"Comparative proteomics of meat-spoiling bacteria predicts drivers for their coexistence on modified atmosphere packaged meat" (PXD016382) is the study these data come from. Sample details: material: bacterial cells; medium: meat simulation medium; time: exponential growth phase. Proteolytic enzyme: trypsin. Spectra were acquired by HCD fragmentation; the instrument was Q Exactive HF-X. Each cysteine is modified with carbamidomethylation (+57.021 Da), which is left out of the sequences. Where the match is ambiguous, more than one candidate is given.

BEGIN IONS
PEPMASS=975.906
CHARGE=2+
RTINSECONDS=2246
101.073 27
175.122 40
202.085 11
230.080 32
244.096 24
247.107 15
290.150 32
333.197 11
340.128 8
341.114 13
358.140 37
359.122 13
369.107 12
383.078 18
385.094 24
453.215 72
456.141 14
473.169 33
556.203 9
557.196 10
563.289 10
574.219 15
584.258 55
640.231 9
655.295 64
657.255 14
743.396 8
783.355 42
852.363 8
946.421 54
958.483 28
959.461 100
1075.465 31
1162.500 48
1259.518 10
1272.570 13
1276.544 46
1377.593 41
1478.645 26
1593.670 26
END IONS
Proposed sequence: NDQDTTNSEYQAMYDR
Est. probability: 99%
Competing matches: -
Modified residues: none; Elemental formula: C78H115N23O34S; Calculated mass: 1949.7697 Da; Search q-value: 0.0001; Source protein: Oligopeptidase F (pepF, A0AAW9K0X3); Location: 84-99; Residues whose order the peaks leave open: N1-D2
Assigned peaks: 453.215 -> y3, 655.295 -> y5, 584.258 -> y4, 946.421 -> y7, 1162.500 -> y9, 1276.544 -> y10, 783.355 -> y6, 1377.593 -> y11, 175.122 -> y1, 358.140 -> b3, 473.169 -> b4, 290.150 -> y2, 230.080 -> b2, 1075.465 -> y8, 101.073 -> imm(Q), 1593.670 -> y13, 1478.645 -> y12, 244.096 -> int(DQ), 574.219 -> b5, 456.141 -> b4-NH3, 657.255 -> b6-H2O, 341.114 -> b3-NH3, 359.122 -> int(DQD), 202.085 -> a2, 557.196 -> b5-NH3, 1259.518 -> y10-NH3, 556.203 -> b5-H2O, 340.128 -> b3-H2O, 852.363 -> y14-H2O²⁺